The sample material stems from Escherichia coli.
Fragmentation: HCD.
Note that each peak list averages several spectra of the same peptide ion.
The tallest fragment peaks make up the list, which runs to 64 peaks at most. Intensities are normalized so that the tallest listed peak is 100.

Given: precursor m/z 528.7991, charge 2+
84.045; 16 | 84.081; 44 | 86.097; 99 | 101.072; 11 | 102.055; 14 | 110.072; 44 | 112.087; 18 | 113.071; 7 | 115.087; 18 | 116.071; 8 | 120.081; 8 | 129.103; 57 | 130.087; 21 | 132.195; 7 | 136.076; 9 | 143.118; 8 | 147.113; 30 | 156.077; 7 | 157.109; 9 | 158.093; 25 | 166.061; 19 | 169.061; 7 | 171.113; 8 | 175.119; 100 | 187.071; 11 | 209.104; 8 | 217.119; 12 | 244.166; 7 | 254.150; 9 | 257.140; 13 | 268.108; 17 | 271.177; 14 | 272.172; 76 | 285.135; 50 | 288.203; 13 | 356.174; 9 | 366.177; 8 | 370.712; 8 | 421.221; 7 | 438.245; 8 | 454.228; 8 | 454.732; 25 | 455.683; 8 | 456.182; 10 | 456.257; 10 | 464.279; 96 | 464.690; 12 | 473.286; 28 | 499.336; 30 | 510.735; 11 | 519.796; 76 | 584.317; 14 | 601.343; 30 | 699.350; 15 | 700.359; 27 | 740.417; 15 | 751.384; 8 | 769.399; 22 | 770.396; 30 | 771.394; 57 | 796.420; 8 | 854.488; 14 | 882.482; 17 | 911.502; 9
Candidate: EGLRQGQLR
Probability correct: 99%
PTMs: none
Chemical formula: C43H77N17O14
Intensity explained: 48%
Backbone bonds with an ion: 6 of 8
Species: Escherichia coli
Residues whose order the peaks leave open: L3-R4, G6-Q7
Explained peaks: 84.05 imm. E-H2O; 86.10 imm. L/I; 101.07 imm. Q; 102.06 a1; 112.09 imm. R-NH3; 143.12 int. GL-CO; 157.11 y1-H2O; 158.09 y1-NH3; 169.06 b2-H2O; 171.11 int. GL; 175.12 y1; 187.07 b2; 271.18 y2-NH3; 288.20 y2; 370.71 y6-NH3 2+; 438.25 b4-H2O; 456.26 b4; 464.28 y8 2+; 473.29 y4; 519.80 precursor-H2O 2+; 584.32 b5; 601.34 y5; 740.42 y6-NH3; 751.38 b7-H2O; 769.40 b7; 854.49 a8; 882.48 b8